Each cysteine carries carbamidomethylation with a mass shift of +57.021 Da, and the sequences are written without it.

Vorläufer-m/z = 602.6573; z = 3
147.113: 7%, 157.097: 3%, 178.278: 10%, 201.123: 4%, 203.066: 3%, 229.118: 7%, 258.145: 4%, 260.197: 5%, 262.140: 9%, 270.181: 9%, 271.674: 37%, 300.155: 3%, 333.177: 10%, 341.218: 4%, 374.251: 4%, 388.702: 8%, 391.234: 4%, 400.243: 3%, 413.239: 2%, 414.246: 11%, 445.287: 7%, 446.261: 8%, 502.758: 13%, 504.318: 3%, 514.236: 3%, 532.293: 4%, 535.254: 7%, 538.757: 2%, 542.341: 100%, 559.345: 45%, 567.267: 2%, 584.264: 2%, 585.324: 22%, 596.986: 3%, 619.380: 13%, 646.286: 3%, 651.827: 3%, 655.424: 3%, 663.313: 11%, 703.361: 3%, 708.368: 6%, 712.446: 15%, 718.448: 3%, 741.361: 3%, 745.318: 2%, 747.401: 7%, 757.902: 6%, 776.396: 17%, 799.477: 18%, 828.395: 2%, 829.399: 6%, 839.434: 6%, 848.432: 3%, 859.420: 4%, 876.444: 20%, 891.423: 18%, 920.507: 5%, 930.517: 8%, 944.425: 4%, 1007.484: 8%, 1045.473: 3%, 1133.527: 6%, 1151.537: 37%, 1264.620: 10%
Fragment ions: y(1) (147.113), y(3) (374.251), y(4) (445.287), y(5) (542.341), y(5)^2+ (271.674), y(6) (655.424), y(7) (712.446), y(8) (799.477), y(8)^2+ (400.243), y(9) (930.517), y(12)^2+ (651.827), y(13)^2+ (708.368), y(14)^2+ (757.902), y(15)^2+ (839.434), b(3) (391.234), b(4) (504.318), b(6) (747.401), b(7) (876.444), b(8) (1007.484), b(10) (1151.537), b(11) (1264.620), b(7)-NH3 (859.420), b(9)-H2O^2+ (538.757), b(10)-H2O (1133.527), b(10)-H2O^2+ (567.267), precursor-NH3^3+ (596.986), internal-SGL (258.145)
Peptide candidates:
1. KYVLNEEMSGLPAARK: 99%
Modified residues: none
Mass error: -0.3 ppm
Bond coverage: 13 of 15
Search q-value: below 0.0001
Stretches of unproven order: N5-E6, A14-R15

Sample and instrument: Organisms in this study: Homo sapiens and Mus musculus. Experimental condition: genotype: JMJD5 wild type. Proteins were digested with trypsin. Instrument = Orbitrap Fusion Lumos; fragmentation = HCD.